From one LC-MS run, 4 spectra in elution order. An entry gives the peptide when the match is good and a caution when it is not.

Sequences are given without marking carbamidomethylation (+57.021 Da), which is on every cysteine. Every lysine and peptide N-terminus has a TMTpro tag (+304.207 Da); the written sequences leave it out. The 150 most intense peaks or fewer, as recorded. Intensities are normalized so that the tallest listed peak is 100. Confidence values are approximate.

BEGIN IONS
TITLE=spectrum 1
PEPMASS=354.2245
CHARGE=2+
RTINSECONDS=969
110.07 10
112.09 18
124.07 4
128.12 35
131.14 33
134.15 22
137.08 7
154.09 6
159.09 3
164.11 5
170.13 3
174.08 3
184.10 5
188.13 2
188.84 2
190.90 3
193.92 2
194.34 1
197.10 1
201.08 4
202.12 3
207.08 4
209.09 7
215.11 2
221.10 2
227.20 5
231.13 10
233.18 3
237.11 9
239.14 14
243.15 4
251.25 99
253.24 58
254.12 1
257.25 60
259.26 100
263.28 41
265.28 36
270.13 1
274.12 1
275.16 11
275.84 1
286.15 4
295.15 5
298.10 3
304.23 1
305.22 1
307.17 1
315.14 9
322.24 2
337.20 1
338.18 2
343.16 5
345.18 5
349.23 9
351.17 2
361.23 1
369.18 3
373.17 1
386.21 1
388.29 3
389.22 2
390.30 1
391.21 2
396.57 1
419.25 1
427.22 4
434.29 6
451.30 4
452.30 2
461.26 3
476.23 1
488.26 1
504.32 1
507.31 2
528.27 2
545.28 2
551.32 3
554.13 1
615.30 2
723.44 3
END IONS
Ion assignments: -
Putative IDs: unknown

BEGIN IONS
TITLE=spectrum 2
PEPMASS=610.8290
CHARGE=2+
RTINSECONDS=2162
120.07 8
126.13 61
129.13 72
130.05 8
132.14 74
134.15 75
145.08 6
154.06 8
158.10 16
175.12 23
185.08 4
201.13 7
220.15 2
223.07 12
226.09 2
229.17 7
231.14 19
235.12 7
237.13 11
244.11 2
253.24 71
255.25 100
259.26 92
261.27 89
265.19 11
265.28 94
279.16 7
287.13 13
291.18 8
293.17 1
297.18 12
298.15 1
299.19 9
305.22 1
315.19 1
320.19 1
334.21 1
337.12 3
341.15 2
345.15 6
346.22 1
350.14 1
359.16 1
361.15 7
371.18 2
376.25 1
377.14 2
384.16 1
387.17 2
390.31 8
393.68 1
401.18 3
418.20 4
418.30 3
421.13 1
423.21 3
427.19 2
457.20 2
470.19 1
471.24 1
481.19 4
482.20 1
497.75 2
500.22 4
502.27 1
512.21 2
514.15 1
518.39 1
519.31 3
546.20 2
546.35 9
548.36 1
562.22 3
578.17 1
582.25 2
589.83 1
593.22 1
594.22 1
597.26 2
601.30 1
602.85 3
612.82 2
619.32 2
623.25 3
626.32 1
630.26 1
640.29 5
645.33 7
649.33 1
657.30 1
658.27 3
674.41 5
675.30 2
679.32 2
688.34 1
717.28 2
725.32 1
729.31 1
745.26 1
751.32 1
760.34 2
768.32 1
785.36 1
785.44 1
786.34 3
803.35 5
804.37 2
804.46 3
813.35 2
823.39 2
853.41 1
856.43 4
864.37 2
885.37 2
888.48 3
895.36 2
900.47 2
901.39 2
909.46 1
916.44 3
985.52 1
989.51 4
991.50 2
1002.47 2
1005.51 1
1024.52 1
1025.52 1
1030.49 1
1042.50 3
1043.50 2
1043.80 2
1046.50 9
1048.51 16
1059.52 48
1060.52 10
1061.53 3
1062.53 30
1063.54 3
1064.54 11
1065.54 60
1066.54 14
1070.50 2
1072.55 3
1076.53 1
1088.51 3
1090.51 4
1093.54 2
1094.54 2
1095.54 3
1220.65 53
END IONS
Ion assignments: y1 +R = 175.12 | y3 +NE = 418.20 | y5 +QE = 675.30 | y6 +Q = 803.35 | b1 +L = 418.30 | b2 +Q = 546.35 | b3 +Q = 674.41 | y2-NH3 = 287.13 | y3-NH3 = 401.18 | y5-H2O = 657.30 | y5-NH3 = 658.27 | y6-H2O = 785.36 | y6-NH3 = 786.34 | y6-NH3^2+ = 393.68 | b4-H2O = 785.44 | b5-NH3 = 900.47 | reporter = 126.13 | reporter = 129.13 | reporter = 132.14 | reporter = 134.15
Putative IDs:
- LQQENER	55%
- something else	45%

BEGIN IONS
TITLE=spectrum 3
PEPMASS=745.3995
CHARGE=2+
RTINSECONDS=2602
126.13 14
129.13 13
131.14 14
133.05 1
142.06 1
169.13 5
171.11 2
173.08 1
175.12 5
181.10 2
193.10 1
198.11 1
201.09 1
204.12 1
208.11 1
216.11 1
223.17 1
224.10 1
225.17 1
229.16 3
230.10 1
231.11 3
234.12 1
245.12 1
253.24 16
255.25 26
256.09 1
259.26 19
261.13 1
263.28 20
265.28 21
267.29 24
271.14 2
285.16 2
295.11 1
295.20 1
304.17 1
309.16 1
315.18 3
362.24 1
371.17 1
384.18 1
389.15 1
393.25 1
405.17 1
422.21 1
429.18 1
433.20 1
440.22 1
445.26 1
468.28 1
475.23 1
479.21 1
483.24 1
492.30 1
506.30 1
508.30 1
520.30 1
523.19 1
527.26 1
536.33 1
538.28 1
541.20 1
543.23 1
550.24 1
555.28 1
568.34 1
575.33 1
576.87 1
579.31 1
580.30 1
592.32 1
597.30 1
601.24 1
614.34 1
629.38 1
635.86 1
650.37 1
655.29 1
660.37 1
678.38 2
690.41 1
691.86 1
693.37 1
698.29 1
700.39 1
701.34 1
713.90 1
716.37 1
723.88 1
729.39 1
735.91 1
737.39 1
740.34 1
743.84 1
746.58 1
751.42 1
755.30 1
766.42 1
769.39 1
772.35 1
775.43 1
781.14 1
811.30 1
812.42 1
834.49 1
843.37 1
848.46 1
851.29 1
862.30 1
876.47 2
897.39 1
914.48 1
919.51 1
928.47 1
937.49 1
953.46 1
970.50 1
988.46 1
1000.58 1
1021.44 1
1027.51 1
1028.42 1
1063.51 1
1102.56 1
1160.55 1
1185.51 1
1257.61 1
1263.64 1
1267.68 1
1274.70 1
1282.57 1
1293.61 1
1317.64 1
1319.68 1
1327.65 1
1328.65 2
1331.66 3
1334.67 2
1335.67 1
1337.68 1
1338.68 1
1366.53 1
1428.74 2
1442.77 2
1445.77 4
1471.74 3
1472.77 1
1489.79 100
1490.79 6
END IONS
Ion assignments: y1 +R = 175.12 | y7 = 812.42 | y9 +GT = 970.50 | b2 +SQ = 520.30 | b4 +GT = 678.38 | b5 +P = 775.43 | b6 +T = 876.47 | y5-NH3 = 597.30 | y9-NH3 = 953.46 | b4-H2O = 660.37 | a2 = 492.30 | precursor = 1489.79 | reporter = 126.13 | reporter = 129.13 | reporter = 131.14 | precursor M+1 = 1490.79
Putative IDs:
- SQGTPTPVQDR	65%
- something else	35%

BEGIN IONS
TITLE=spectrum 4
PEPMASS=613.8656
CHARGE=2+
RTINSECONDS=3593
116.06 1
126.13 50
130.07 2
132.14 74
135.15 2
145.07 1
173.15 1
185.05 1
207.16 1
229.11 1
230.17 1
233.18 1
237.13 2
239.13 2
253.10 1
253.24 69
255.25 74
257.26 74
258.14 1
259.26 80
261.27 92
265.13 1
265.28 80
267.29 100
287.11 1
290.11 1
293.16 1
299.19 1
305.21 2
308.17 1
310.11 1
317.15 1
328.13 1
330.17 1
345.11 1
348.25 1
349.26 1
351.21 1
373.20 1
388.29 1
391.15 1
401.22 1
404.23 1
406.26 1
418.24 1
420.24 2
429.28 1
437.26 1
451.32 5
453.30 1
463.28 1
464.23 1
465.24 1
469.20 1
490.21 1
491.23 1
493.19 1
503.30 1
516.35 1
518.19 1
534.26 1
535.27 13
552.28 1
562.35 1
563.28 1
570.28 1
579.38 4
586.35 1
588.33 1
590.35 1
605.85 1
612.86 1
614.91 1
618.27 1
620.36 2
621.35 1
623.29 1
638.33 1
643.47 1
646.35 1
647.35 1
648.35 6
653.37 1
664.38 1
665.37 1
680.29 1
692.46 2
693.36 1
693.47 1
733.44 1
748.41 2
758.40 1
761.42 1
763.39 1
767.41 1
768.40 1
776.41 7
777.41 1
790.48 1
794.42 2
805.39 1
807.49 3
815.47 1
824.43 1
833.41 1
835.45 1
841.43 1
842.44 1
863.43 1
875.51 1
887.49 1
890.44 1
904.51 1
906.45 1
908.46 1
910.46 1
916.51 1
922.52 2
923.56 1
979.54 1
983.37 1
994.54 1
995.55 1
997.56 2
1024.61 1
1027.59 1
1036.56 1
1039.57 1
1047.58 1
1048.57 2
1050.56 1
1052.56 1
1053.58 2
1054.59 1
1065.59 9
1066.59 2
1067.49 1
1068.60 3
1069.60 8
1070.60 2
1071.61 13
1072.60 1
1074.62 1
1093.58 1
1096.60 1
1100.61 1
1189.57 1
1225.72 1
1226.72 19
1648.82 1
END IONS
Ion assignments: -
Putative IDs: unknown

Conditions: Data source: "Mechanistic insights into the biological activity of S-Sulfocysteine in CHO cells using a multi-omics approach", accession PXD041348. The sample under study is from Cricetulus griseus. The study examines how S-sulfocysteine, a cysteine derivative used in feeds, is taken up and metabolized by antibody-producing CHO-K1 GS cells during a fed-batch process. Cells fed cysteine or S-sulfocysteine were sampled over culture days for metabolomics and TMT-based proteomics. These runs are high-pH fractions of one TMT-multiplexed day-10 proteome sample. Recorded for this sample: run type: fraction series; strain: CHO-K1 GS; material: cells; extract: tryptic peptides, high pH reversed-phase fraction; fraction: fraction 1. For digestion, trypsin was used. The instrument was timsTOF Pro.